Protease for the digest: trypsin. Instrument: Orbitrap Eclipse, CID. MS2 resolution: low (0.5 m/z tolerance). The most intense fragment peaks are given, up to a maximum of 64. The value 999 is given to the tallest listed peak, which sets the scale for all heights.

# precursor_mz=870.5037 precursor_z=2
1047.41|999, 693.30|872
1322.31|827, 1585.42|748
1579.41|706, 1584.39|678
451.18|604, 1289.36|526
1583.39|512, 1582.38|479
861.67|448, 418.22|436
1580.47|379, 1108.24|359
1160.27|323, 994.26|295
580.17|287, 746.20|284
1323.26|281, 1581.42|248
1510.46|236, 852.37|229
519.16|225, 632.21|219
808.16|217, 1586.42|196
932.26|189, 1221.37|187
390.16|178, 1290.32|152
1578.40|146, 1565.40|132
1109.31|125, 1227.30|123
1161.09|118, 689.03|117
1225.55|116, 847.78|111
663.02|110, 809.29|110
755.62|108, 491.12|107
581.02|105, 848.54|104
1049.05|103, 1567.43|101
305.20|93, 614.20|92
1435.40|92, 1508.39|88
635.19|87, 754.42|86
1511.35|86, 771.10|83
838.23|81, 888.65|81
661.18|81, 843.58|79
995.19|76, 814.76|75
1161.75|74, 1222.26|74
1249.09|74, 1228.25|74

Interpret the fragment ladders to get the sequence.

The 2+ precursor at m/z 870.5037 corresponds to a neutral mass of 1738.993 Da.

The y series goes from the C-terminus, and its starting value is water plus a proton (19.018):
y1 451.18: +432.16 = K(+304.21)
y2 580.17: +128.99 = E
y3 693.30: +113.13 = L/I
y4 808.16: +114.86 = D
y 994.26: +186.10 = a gap that could be W, or A + D, or E + G, or S + V
y 1108.24: +113.98 = N
y 1221.37: +113.13 = L/I
y 1322.31: +100.94 = T
From the end of the y ladder to the whole peptide (MH+): 417.69 = L/I with the terminal +304.21

b series, N-terminal end first, starting from the mass of a proton (1.007):
b1 418.22: +417.21 = L/I with the terminal +304.21
b2 519.16: +100.94 = T
b3 632.21: +113.05 = L/I
b4 746.20: +113.99 = N
b 932.26: +186.06 = a gap that could be W, or A + D, or E + G, or S + V
b 1047.41: +115.15 = D
b 1160.27: +112.86 = L/I
b 1289.36: +129.09 = E
Gap from the last b ion to MH+ - H2O: 432.63 = K(+304.21)

So far the sequence reads [+304.2071]-LTLN(186.06 Da)DLEK[+304.2071], with masses in place of the unread parts. Any L could be I.

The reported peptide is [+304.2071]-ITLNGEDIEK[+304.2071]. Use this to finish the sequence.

GE accounts for the 186.06 gap (calc. 186.064).
Its calculated mass is 1738.996 Da, and the precursor gives 1738.993.

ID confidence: 99%
Assignments:
451.18 → y1
580.17 → y2
693.30 → y3
808.16 → y4
994.26 → y6
1108.24 → y7
1221.37 → y8
1322.31 → y9
418.22 → b1
519.16 → b2
632.21 → b3
746.20 → b4
932.26 → b6
1047.41 → b7
1160.27 → b8
1289.36 → b9
614.20 → b3-H2O
390.16 → a1
491.12 → a2
861.67 → prec-H2O^2
581.02 → y2 isotope
809.29 → y4 isotope
995.19 → y6 isotope
1109.31 → y7 isotope
1161.09 → b8 isotope
1222.26 → y8 isotope
1290.32 → b9 isotope
1323.26 → y9 isotope